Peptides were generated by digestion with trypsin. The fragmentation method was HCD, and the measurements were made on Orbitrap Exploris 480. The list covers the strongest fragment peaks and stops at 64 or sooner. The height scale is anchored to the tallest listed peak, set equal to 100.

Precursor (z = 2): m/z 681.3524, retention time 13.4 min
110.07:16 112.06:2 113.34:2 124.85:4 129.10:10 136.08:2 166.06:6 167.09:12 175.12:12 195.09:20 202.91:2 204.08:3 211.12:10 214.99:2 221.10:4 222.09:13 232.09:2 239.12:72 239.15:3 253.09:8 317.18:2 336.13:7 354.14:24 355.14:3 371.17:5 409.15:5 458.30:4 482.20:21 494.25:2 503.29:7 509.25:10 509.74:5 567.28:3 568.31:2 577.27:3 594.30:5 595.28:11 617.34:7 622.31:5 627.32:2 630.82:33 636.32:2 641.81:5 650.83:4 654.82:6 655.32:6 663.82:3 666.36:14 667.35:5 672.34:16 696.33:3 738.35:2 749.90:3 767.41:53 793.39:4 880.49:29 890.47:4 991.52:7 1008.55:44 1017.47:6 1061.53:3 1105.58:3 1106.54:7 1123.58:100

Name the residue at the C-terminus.
Residue: arginine (R).

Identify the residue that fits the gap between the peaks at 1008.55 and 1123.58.
Between the peaks lies a gap of 115.03, matching aspartate (D), for which the residue mass is 115.03.

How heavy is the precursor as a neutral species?
Subtract 1.00728 from the m/z and multiply the result by 2: 1360.690 Da.

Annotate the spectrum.
110.07 -> Imm-H; 136.08 -> Imm-Y; 175.12 -> y1; 211.12 -> a2; 221.10 -> b2-H2O; 239.12 -> b2; 253.09 -> int HD; 336.13 -> b3-H2O; 354.14 -> b3; 482.20 -> b4; 503.29 -> y4; 577.27 -> b5-H2O; 594.30 -> b10^2; 595.28 -> b5; 622.31 -> y10-NH3^2; 630.82 -> y10^2; 666.36 -> y5; 672.34 -> p-H2O^2; 696.33 -> b6; 767.41 -> y6; 880.49 -> y7; 991.52 -> y8-NH3; 1008.55 -> y8; 1105.58 -> y9-H2O; 1106.54 -> y9-NH3; 1123.58 -> y9

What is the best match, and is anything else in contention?
THDQITYTNLR - 0.99

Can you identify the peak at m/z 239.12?
m/z 239.12 = b2; the first 2 residues (TH), charge 1+.

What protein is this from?
G5 domain protein (DEACI_3473, A0A8S0WI00), residues 193 to 203.

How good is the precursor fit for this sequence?
With a calculated m/z of 681.3440, the error comes to +12.3 ppm.